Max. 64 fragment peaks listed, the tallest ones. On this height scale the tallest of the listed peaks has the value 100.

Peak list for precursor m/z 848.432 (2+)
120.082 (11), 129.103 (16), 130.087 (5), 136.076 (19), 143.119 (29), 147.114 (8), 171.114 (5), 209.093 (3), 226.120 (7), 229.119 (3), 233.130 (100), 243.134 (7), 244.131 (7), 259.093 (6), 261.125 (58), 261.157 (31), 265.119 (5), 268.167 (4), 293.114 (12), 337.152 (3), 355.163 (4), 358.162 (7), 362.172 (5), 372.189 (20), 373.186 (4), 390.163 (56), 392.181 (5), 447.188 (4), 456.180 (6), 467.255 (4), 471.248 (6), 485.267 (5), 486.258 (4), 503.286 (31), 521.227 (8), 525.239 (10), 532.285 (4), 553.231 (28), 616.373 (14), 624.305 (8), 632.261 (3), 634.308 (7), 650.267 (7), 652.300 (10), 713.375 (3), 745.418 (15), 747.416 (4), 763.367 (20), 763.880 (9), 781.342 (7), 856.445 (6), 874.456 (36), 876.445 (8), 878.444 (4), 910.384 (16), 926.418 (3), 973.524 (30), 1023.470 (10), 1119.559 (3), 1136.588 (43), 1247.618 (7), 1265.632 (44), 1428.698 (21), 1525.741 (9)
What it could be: {"GIPYEYVEEILENK": "near certain"}
PTMs: none
Theoretical neutral mass: 1694.8403 Da
Observed mass: 1694.849 Da
Peak identities:
120.082 11 ?
129.103 16 y1-18
130.087 5 y1-17
136.076 19 imm. Y
143.119 29 a2
147.114 8 y1
171.114 5 b2
209.093 3 ?
226.120 7 ?
229.119 3 int(VE)
233.130 100 int(PY-28)
243.134 7 int(EI)
244.131 7 y2-17
259.093 6 int(EE)
261.125 58 int(PY)
261.157 31 y2
265.119 5 int(YE-28)
268.167 4 b3
293.114 12 int(YE)
337.152 3 ?
355.163 4 ?
358.162 7 int(VEE)
362.172 5 ?
372.189 20 y3-18
373.186 4 ?
390.163 56 ?
392.181 5 int(EYV)
447.188 4 ?
456.180 6 int(YEY)
467.255 4 ?
471.248 6 int(VEEI)
485.267 5 int(EEIL)
486.258 4 y4-17
503.286 31 y4
521.227 8 int(EYVE)
525.239 10 ?
532.285 4 ?
553.231 28 int(PYEY)
616.373 14 y5
624.305 8 ?
632.261 3 ?
634.308 7 ?
650.267 7 ?
652.300 10 int(PYEYV)
713.375 3 ?
745.418 15 y6
747.416 4 ?
763.367 20 ?
763.880 9 ?
781.342 7 int(PYEYVE)
856.445 6 y7-18
874.456 36 y7
876.445 8 ?
878.444 4 ?
910.384 16 ?
926.418 3 ?
973.524 30 y8
1023.470 10 ?
1119.559 3 y9-17
1136.588 43 y9
1247.618 7 y10-18
1265.632 44 y10
1428.698 21 y11
1525.741 9 y12

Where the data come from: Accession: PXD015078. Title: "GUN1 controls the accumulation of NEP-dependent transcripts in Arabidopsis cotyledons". Sample from Arabidopsis thaliana. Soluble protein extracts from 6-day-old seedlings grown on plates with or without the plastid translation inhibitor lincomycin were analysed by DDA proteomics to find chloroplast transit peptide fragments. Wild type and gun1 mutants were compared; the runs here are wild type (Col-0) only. Sample conditions: strain: Col-0; genotype: wild type; material: seedlings (cotyledons); treatment: none (no lincomycin); time: 6 days after sowing; extract: soluble protein fraction. Protease used: trypsin. Instrument: Q Exactive.